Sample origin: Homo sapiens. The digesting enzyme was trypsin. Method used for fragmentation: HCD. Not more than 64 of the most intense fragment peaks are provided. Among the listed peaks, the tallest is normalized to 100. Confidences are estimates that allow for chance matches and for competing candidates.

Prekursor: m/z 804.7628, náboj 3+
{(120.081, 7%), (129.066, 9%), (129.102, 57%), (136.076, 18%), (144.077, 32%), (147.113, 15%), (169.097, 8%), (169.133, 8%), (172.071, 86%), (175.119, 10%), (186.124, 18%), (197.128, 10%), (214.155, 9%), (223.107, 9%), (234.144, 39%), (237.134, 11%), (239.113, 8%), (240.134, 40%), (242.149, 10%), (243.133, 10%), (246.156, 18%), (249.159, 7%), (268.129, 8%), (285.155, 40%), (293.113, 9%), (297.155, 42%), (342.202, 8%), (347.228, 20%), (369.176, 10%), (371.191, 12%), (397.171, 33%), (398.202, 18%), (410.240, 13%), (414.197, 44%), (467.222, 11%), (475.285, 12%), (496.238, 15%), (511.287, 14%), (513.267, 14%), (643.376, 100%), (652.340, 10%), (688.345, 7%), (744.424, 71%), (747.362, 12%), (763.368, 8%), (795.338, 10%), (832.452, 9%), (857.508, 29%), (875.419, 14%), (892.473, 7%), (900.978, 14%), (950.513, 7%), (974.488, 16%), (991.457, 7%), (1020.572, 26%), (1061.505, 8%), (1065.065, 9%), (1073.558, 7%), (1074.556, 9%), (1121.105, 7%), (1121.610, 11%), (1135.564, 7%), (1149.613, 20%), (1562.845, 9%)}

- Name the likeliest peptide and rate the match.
  [Carbamyl]-QLEVVHTLDGKEYITPAQISK (near certain)

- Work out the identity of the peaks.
  129.102 y1-H2O+; 136.076 imm(Y); 144.077 a1+; 147.113 y1+; 169.097 PA internal; 172.071 b1+; 186.124 GK internal; 214.155 QI-CO internal; 234.144 y2+; 237.134 VH internal; 239.113 HT internal; 242.149 QI internal; 243.133 LE internal; 268.129 b2-NH3+; 285.155 b2+; 293.113 EY internal; 297.155 PAQ internal; 342.202 LEV internal; 347.228 y3+; 397.171 b3-NH3+; 398.202 TPAQ internal; 410.240 PAQI internal; 414.197 b3+; 467.222 HTLD internal; 475.285 y4+; 496.238 b4-NH3+; 513.267 b4+; 643.376 y6+; 688.345 b12-NH3++; 744.424 y7+; 832.452 y15++; 857.508 y8+; 900.978 y16++; 950.513 y17++; 1020.572 y9+; 1121.105 y20++; 1121.610 y20++ M+1; 1135.564 b10+; 1149.613 y10+; 1562.845 y14+

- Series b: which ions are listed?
  b1, b2, b3, b4 and b10.

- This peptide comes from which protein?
  E3 UFM1-protein ligase 1 (UFL1, O94874), residues 44 to 64.